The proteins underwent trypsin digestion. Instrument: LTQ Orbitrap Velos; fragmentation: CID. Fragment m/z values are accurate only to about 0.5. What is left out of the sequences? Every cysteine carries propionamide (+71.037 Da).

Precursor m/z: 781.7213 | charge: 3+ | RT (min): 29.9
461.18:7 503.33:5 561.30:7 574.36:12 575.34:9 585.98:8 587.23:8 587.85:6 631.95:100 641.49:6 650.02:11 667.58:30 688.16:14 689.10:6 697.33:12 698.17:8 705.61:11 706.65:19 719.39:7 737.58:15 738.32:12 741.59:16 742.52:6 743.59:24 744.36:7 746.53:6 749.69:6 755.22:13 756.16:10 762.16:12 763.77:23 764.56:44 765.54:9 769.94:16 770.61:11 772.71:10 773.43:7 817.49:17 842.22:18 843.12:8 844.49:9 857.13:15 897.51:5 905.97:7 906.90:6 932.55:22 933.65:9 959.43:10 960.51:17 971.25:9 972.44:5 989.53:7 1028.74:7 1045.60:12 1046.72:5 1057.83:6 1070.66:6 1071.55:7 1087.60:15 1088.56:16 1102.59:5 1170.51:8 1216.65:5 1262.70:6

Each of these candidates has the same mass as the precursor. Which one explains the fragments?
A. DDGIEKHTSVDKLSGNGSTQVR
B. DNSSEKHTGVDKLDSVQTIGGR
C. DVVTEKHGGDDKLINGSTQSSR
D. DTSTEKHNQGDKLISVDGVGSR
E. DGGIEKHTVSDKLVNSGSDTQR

B. The b and y ions that match come to 7 for A, 16 for B, 3 for C, 3 for D and 2 for E.

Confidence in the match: near certain
Peaks accounted for: y5 503.33, b11^2 585.98, b12^2 650.02, b13-H2O^2 697.33, y20^3 705.61, b13^2 706.65, y21^3 743.59, b14^2 763.77, y15^2 773.43, y8 817.49, y16^2 842.22, b16^2 857.13, y17^2 905.97, y9 932.55, y9 M+1 933.65, y10 1045.60, y10 M+1 1046.72, y20^2 1057.83, b11 1170.51